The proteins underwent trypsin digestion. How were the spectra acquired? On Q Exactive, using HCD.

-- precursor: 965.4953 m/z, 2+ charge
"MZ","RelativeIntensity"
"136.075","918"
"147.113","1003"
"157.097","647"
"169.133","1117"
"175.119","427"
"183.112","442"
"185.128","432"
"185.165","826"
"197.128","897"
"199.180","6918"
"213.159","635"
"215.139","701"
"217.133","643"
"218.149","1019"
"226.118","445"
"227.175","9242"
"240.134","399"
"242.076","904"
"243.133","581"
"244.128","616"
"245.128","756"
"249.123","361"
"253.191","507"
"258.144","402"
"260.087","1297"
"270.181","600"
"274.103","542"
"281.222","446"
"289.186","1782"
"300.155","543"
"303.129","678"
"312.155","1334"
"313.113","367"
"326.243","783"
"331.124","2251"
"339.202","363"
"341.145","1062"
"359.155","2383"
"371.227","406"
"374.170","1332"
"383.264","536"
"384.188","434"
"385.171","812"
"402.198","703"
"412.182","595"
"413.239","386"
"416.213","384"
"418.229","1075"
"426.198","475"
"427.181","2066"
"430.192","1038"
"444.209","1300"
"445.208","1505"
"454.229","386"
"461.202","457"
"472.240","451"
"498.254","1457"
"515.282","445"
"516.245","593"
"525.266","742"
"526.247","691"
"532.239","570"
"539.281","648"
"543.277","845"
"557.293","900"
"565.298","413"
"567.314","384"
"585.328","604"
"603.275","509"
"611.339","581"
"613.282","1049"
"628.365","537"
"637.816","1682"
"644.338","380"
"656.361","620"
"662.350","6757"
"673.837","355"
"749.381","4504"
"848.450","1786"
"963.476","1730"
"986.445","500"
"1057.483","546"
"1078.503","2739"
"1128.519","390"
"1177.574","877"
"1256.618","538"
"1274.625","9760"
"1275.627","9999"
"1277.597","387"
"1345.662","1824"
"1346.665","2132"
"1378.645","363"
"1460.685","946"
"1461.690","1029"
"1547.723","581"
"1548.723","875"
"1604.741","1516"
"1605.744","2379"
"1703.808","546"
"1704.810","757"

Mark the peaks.
147.113 -> y1 | 218.149 -> y2 | 289.186 -> y3 | 418.229 -> y4 | 565.298 -> y5 | 662.350 -> y6 | 749.381 -> y7 | 848.450 -> y8 | 963.476 -> y9 | 1078.503 -> y10 | 1177.574 -> y11 | 1274.625 -> y12 | 637.816 -> y12^2+ | 1345.662 -> y13 | 1460.685 -> y14 | 1547.723 -> y15 | 1604.741 -> y16 | 1703.808 -> y17 | 227.175 -> b2 | 326.243 -> b3 | 383.264 -> b4 | 585.328 -> b6 | 656.361 -> b7 | 644.338 -> y6-H2O | 1256.618 -> y12-H2O | 567.314 -> b6-H2O | 199.180 -> a2 | 628.365 -> a7 | 157.097 -> internal VG | 169.133 -> internal PV-CO | 185.165 -> internal LV-CO | 197.128 -> internal PV | 213.159 -> internal LV | 217.133 -> internal PF-CO | 226.118 -> internal VGS-H2O | 242.076 -> internal GSD-H2O | 244.128 -> internal VGS | 245.128 -> internal PF | 260.087 -> internal GSD | 270.181 -> internal LVG | 274.103 -> internal SDA | 312.155 -> internal PVD | 331.124 -> internal GSDA | 359.155 -> internal VGSD | 374.170 -> internal PFE | 427.181 -> internal PVDD | 445.208 -> internal PFEA | 461.202 -> internal SPFE | 516.245 -> internal PFEAA | 526.247 -> internal PVDDV | 613.282 -> internal PVDDVS | 1275.627 -> y12 isotope | 1346.665 -> y13 isotope | 1461.690 -> y14 isotope | 1548.723 -> y15 isotope | 1605.744 -> y16 isotope | 1704.810 -> y17 isotope

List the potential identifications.
LLVGSDAPVDDVSPFEAAK
Estimated confidence: 99%